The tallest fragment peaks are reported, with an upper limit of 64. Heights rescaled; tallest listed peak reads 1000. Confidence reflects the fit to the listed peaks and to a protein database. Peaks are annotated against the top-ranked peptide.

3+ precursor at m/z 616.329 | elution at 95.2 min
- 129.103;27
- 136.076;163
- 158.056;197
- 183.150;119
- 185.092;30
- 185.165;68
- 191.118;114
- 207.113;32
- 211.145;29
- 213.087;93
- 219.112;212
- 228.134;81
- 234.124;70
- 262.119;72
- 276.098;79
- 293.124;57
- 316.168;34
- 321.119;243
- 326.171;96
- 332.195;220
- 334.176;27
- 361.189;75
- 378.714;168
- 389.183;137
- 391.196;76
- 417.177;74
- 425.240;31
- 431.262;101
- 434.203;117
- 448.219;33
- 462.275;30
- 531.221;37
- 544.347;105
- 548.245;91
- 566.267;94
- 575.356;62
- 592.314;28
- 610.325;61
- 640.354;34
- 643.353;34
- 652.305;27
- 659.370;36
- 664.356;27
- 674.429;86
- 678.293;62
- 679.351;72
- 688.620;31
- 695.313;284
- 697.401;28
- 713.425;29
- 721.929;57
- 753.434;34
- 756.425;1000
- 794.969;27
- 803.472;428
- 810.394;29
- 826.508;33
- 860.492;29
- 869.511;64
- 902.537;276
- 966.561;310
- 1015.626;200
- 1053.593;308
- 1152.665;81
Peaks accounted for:
- 332.195: y3+ +GQK
- 431.262: y4+ +V
- 544.347: y5+ +I
- 659.370: y6+ +D
- 756.425: y7+ +P
- 378.714: y7++
- 869.511: y8+ +L
- 966.561: y9+ +P
- 1053.593: y10+ +S
- 1152.665: y11+ +V
- 158.056: b1+ +(+43.01)-N
- 321.119: b2+ +Y
- 434.203: b3+ +L
- 548.245: b4+ +N
- 695.313: b5+ +F
- 129.103: y1-H2O+
- 417.177: b3-NH3+
- 531.221: b4-NH3+
- 678.293: b5-NH3+
- 293.124: a2+
- 610.325: precursor-H2O+++
- 183.150: internal-PL-CO
- 185.092: internal-SP
- 211.145: internal-PL
- 213.087: internal-PD
- 228.134: internal-LN
- 234.124: internal-NF-CO
- 262.119: internal-NF
- 316.168: internal-FVS-H2O
- 326.171: internal-LPD
- 334.176: internal-FVS
- 361.189: internal-NFV
- 391.196: internal-YLN
- 425.240: internal-PDIV
- 448.219: internal-NFVS
- 136.076: immonium Y
Rank 1: (+43.01)-NYLNFVSPLPDIVGQK
How sure: very high
Modified residues: carbamylation on the N-terminus
Formula: C85H131N21O25
Bonds covered: 13 of 15
From protein: Zinc finger protein 281 (ZNF281, Q9Y2X9)
Species: Homo sapiens
Stretches of unproven order: G14-K16

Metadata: The biological material was derived from Homo sapiens. Sample details: strain: U2OS; treatment: hydroxyurea; time: 2 h; extract: His10-SUMO-2 conjugate purification (denaturing). The peptides result from digestion with trypsin. Fragmented by HCD.